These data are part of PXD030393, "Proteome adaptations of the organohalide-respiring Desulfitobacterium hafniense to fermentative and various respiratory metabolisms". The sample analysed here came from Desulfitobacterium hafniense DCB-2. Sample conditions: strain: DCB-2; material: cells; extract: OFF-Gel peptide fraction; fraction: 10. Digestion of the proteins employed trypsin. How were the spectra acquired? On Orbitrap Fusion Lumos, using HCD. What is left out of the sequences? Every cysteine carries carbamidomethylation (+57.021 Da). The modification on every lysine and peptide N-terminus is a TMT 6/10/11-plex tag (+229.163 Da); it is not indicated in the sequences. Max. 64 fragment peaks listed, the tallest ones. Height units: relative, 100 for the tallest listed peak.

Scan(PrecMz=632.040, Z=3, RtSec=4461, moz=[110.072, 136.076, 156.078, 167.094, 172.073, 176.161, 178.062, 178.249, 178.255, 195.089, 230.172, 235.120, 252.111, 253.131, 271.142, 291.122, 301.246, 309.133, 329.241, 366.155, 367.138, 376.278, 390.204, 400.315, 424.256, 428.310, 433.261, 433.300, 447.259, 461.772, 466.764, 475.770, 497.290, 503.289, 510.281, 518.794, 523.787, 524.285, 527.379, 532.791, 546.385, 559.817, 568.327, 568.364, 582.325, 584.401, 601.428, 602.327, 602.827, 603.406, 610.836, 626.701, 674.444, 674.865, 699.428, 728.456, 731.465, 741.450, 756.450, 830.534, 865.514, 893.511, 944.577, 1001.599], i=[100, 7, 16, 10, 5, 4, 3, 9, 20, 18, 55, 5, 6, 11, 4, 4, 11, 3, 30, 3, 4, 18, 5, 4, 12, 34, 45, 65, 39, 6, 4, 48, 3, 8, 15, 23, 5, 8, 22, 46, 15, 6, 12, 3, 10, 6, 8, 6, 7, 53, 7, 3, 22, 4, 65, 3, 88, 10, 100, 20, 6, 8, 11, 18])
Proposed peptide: VVVGDGHGNVGAGLGK
Estimated probability: 0.99
Next best: none found
Modified residues: only the fixed ones
Elemental formula: C77[13C]8H142N22[15N]2O24
Theoretical neutral mass: 1893.0838 Da
Cleavages seen: 15 of 15
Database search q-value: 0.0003
Species: Desulfitobacterium hafniense
Neutral mass: 1893.098 Da
Cleavage: one end was not made by the enzyme
Order taken from the database: none
Fragment assignments: [(110.072, "H immonium"), (167.094, "internal-GH-CO"), (172.073, "internal-GN"), (195.089, "internal-GH"), (230.172, "intact tag"), (252.111, "internal-GHG"), (271.142, "internal-GNV"), (301.246, "a1"), (309.133, "internal-HGN"), (329.241, "b1"), (366.155, "internal-GHGN"), (367.138, "internal-GDGH"), (376.278, "y1"), (400.315, "a2"), (428.310, "b2"), (433.300, "y2"), (447.259, "b7(2+)"), (466.764, "b8-H2O(2+)"), (475.770, "b8(2+)"), (523.787, "b9-H2O(2+)"), (527.379, "b3"), (532.791, "b9(2+)"), (546.385, "y3"), (582.325, "b10(2+)"), (584.401, "b4"), (602.327, "b11-NH3(2+)"), (602.827, "b11-NH3(2+) 13C"), (603.406, "y4"), (610.836, "b11(2+)"), (674.444, "y5"), (674.865, "b13(2+)"), (699.428, "b5"), (728.456, "a6"), (731.465, "y6"), (756.450, "b6"), (830.534, "y7"), (865.514, "a7"), (893.511, "b7"), (944.577, "y8"), (1001.599, "y9")]